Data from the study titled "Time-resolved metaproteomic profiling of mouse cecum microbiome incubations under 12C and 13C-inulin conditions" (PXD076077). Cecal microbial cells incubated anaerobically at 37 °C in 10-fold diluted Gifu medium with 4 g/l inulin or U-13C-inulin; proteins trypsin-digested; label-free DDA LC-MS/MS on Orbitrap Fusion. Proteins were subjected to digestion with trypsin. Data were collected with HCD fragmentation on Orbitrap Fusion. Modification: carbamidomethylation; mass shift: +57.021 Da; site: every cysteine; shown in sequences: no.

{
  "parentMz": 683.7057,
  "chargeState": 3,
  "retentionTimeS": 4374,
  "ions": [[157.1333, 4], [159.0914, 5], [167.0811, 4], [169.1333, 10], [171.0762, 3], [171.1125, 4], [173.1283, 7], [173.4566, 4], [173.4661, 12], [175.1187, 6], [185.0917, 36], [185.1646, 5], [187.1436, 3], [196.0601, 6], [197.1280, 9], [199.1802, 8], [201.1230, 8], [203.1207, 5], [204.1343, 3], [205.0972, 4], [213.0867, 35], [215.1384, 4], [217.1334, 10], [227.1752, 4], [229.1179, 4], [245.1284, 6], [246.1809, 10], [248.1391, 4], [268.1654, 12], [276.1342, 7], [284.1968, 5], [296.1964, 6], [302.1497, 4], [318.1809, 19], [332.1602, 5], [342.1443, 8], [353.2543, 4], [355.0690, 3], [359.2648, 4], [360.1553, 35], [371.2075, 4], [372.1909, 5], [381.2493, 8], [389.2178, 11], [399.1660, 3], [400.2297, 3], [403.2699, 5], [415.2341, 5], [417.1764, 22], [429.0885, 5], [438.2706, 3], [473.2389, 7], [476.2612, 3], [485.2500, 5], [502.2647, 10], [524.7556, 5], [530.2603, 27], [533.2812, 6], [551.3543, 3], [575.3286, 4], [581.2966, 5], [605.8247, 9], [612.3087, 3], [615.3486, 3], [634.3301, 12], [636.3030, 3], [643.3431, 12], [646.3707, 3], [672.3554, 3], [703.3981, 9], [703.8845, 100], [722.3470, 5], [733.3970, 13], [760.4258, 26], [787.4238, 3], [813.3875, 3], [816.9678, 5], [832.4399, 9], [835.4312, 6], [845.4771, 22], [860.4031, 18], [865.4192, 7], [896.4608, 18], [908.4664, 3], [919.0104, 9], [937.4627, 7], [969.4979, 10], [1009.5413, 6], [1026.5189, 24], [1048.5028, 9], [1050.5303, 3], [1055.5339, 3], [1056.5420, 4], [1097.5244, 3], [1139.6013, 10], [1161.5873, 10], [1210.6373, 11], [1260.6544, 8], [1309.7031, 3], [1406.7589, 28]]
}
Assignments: 246.1809 y2 +VK, 359.2648 y3 +I, 646.3707 y6 +TGE, 703.3981 y7 +G, 832.4399 y8 +E, 969.4979 y9 +H, 485.2500 y9^2+, 1026.5189 y10 +G, 1139.6013 y11 +L, 1210.6373 y12 +A, 605.8247 y12^2+, 1309.7031 y13 +V, 1406.7589 y14 +P, 703.8845 y14^2+, 760.4258 y15^2+ +I, 816.9678 y16^2+ +L, 845.4771 y17^2+ +G, 919.0104 y18^2+ +F, 213.0867 b2 +DP, 360.1553 b3 +F, 417.1764 b4 +G, 530.2603 b5 +L, 643.3431 b6 +I, 342.1443 b3-H2O, 399.1660 b4-H2O, 185.0917 a2, 332.1602 a3, 502.2647 a5, 615.3486 a6, 169.1333 internal PV-CO, 171.1125 internal GL, 197.1280 internal PV, 199.1802 internal LI-CO, 205.0972 internal FG, 217.1334 internal PF-CO, 227.1752 internal LI, 245.1284 internal PF, 268.1654 internal PVA, 284.1968 internal GLI, 302.1497 internal PFG, 318.1809 internal FGL, 381.2493 internal GLIP, 415.2341 internal PFGL, 438.2706 internal PVALG, 575.3286 internal PVALGH
Proposed sequence: DPFGLIPVALGHEGTGEIVK, very high
PTMs: none; Molecular formula: C94H149N23O28; Monoisotopic mass: 2048.0942 Da; Mass error: +0.5 ppm; Explained intensity: 65%; Order not fixed by the main ion series: D1-P2, T15-E17, V19-K20